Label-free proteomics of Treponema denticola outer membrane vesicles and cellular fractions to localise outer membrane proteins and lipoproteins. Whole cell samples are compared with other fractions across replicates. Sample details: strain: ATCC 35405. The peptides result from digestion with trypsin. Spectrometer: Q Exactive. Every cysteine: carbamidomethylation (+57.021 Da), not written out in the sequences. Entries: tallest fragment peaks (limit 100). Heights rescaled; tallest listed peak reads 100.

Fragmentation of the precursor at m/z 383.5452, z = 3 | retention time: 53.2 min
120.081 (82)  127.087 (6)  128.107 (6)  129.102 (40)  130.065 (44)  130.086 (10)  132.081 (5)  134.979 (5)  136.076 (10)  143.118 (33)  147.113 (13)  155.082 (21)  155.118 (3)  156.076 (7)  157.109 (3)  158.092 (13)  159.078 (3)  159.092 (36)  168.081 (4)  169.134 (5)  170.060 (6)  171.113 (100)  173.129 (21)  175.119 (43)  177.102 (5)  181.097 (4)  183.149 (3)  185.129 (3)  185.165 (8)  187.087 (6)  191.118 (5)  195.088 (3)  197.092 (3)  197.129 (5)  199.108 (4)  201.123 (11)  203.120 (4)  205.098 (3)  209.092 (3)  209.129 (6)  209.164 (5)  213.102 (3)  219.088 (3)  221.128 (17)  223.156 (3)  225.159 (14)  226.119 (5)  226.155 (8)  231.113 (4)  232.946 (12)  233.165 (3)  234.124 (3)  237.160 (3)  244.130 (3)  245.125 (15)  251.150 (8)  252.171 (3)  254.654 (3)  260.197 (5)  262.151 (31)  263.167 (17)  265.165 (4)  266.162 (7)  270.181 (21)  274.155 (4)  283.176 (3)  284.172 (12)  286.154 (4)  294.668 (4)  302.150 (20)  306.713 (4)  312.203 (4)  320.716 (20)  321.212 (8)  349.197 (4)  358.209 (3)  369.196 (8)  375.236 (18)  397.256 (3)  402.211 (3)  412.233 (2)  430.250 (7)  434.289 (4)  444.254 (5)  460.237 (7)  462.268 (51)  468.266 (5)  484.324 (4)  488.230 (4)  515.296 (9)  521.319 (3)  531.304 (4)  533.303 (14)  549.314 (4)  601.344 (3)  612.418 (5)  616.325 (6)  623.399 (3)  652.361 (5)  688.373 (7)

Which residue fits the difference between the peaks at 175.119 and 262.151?
Here the gap is 87.032, a match for serine (S) with its residue mass of 87.032.

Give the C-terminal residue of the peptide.
R = arginine.

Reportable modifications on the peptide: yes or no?
No, none to report.

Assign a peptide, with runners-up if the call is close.
KPGFWASLSR
Assignment confidence: very strong

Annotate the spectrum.
imm(F) 120.081, y1-H2O+ 157.109, y1-NH3+ 158.092, imm(W) 159.092, y1+ 175.119, b2-NH3+ 209.129, b2+ 226.155, y2-NH3+ 245.125, y2+ 262.151, b3-H2O+ 265.165, b3+ 283.176, int PGF 302.150, y3-NH3+ 358.209, y3+ 375.236, b4-H2O+ 412.233, y4-H2O+ 444.254, y4+ 462.268, int PGFW 488.230, y5-H2O+ 515.296, y5+ 533.303, b5+ 616.325

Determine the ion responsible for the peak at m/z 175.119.
m/z 175.119 represents y1+, namely the last residue (R), charge 1+.

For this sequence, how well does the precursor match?
The mass error is 0.0 ppm, as the calculated m/z is 383.5452.

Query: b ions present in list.
b2, b3 and b5.

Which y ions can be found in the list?
y1, y2, y3, y4 and y5.